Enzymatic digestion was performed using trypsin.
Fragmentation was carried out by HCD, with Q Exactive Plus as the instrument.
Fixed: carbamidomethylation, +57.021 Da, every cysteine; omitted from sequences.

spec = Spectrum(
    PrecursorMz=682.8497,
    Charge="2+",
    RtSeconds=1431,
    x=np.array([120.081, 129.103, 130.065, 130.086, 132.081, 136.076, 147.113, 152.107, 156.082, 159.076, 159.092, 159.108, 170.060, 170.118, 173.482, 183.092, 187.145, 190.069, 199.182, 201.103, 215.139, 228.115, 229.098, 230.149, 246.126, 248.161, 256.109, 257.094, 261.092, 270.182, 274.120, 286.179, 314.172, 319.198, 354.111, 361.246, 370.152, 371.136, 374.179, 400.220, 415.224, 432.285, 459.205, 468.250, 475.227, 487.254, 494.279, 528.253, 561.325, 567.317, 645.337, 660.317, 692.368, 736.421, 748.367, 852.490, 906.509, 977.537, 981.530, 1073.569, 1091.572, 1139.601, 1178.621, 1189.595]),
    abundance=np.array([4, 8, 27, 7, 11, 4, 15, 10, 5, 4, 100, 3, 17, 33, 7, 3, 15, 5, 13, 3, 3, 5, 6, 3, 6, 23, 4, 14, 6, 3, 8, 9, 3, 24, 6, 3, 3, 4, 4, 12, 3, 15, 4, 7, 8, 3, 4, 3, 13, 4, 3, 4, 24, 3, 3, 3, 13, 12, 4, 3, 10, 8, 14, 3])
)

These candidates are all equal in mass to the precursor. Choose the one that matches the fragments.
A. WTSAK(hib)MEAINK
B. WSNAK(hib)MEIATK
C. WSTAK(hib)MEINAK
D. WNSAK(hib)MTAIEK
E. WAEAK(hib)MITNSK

Answer: B, WSNAK(hib)MEIATK.

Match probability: 0.90
What each peak is: y1-H2O 129.10 | y1-NH3 130.09 | y1 147.11 | imm. W 159.09 | y2-H2O 230.15 | a2 246.13 | y2 248.16 | b2-H2O 256.11 | ME internal 261.09 | b2 274.12 | AK(hib) internal 286.18 | EIA internal 314.17 | y3 319.20 | b3-H2O 370.15 | b3-NH3 371.14 | NAK(hib) internal 400.22 | y4 432.29 | b4 459.21 | K(hib)ME internal 475.23 | SNAK(hib) internal 487.25 | y5 561.33 | y6 692.37 | y7 906.51 | y8 977.54 | y9-H2O 1073.57 | y9 1091.57 | y10 1178.62